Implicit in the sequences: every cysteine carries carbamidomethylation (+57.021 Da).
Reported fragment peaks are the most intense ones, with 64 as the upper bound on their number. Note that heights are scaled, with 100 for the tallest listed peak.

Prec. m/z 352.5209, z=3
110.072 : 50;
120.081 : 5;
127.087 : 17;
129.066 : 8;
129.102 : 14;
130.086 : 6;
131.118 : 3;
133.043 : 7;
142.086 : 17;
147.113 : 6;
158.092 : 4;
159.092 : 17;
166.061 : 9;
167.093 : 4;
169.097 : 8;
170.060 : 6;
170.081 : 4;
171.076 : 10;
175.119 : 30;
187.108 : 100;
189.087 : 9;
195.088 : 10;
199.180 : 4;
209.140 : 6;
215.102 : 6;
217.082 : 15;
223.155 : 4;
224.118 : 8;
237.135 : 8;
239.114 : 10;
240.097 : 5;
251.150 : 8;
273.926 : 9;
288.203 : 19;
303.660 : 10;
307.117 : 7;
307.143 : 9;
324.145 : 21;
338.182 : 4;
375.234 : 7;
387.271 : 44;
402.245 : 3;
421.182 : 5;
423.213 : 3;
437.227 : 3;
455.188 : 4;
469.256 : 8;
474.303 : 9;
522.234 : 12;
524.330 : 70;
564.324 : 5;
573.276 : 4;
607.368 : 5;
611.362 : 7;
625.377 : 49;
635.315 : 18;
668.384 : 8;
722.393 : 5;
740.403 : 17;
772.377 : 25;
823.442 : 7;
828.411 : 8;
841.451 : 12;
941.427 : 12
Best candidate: DVTDTHVIR
Probability correct: 99%
Modifications: none
Theoretical neutral mass: 1054.5407 Da
Precursor mass error: +0.1 ppm
Share of listed intensity explained: 56%
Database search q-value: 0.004
Observed mass: 1054.541 Da
Explained peaks:
110.072 : 50 <imm(H)>;
120.081 : 5 <?>;
127.087 : 17 <?>;
129.066 : 8 <?>;
129.102 : 14 <?>;
130.086 : 6 <?>;
131.118 : 3 <?>;
133.043 : 7 <?>;
142.086 : 17 <?>;
147.113 : 6 <?>;
158.092 : 4 <y1-NH3>;
159.092 : 17 <?>;
166.061 : 9 <?>;
167.093 : 4 <?>;
169.097 : 8 <?>;
170.060 : 6 <?>;
170.081 : 4 <?>;
171.076 : 10 <?>;
175.119 : 30 <y1>;
187.108 : 100 <a2>;
189.087 : 9 <int(TD-CO)>;
195.088 : 10 <?>;
199.180 : 4 <?>;
209.140 : 6 <int(HV-CO)>;
215.102 : 6 <b2>;
217.082 : 15 <int(TD)>;
223.155 : 4 <?>;
224.118 : 8 <?>;
237.135 : 8 <int(HV)>;
239.114 : 10 <int(TH)>;
240.097 : 5 <?>;
251.150 : 8 <?>;
273.926 : 9 <?>;
288.203 : 19 <y2>;
303.660 : 10 <?>;
307.117 : 7 <?>;
307.143 : 9 <?>;
324.145 : 21 <?>;
338.182 : 4 <int(THV)>;
375.234 : 7 <?>;
387.271 : 44 <y3>;
402.245 : 3 <?>;
421.182 : 5 <?>;
423.213 : 3 <?>;
437.227 : 3 <?>;
455.188 : 4 <int(TDTH)>;
469.256 : 8 <?>;
474.303 : 9 <?>;
522.234 : 12 <?>;
524.330 : 70 <y4>;
564.324 : 5 <?>;
573.276 : 4 <?>;
607.368 : 5 <y5-H2O>;
611.362 : 7 <?>;
625.377 : 49 <y5>;
635.315 : 18 <?>;
668.384 : 8 <?>;
722.393 : 5 <y6-H2O>;
740.403 : 17 <y6>;
772.377 : 25 <?>;
823.442 : 7 <y7-H2O>;
828.411 : 8 <?>;
841.451 : 12 <y7>;
941.427 : 12 <?>

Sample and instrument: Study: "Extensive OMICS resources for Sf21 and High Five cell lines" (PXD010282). Species listed for the study: Spodoptera frugiperda and Trichoplusia ni. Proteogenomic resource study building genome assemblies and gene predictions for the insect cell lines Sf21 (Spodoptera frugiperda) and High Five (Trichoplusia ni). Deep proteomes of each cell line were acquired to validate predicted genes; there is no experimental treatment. Enzymatic digestion was performed using trypsin. Where isotope peaks gave a fragment's charge, it was converted to its singly charged m/z.